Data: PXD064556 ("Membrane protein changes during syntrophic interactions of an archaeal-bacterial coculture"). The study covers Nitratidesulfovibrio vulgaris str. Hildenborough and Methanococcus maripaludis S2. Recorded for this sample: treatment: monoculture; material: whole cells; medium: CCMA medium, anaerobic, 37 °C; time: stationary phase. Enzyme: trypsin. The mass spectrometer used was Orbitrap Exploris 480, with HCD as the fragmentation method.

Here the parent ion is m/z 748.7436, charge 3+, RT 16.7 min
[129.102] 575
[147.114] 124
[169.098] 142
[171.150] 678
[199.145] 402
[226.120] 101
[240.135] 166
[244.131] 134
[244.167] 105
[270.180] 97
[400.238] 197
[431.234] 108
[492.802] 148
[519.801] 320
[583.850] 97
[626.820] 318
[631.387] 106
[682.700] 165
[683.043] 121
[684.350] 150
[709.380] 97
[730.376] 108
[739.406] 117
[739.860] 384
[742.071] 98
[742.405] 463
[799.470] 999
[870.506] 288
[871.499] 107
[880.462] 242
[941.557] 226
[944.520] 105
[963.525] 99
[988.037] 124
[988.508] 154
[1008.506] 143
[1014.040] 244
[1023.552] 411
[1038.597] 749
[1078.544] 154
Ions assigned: no assignments
Assignment: no reliable match
Neutral mass: 2243.209 Da